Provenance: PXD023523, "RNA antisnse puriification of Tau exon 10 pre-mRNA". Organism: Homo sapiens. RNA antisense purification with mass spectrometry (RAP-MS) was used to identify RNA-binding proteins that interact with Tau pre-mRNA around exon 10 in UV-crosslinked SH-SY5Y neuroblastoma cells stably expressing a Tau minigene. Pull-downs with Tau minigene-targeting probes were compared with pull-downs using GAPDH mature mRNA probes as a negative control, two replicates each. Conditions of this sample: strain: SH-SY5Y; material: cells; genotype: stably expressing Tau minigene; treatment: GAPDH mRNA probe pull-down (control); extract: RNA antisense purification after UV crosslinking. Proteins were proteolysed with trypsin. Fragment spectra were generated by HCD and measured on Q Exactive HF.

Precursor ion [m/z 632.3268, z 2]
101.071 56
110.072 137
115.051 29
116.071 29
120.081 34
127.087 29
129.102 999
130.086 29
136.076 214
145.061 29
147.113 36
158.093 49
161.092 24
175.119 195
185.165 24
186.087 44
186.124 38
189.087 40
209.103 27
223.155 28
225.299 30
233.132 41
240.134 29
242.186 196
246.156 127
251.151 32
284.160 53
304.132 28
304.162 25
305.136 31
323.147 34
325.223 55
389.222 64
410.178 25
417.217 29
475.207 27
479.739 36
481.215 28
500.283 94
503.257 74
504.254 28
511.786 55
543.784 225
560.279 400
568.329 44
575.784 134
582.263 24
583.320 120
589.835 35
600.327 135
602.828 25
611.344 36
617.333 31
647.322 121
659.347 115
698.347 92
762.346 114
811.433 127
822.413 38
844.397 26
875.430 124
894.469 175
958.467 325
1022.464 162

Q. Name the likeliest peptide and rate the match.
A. IKM[Oxidation]IDM[Oxidation]PVER
Certainty: very high

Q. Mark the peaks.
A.
y1-NH3 158.093
y1 175.119
b2 242.186
y2 304.162
b3-CH4SO 325.223
b3 389.222
y4 500.283
y9-CH4SO^2 543.784
y9^2 575.784
y5-CH4SO 583.320
precursor-CH4SO^2 600.327
b5 617.333
y5 647.322
y6-CH4SO 698.347
y6 762.346
y7-CH4SO 811.433
b7-NH3 844.397
y7 875.430
y8-CH4SO 958.467
y8 1022.464

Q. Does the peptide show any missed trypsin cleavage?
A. The number of missed sites is 1: after K2.

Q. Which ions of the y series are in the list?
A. y1, y2, y4, y5, y6, y7, y8 and y9.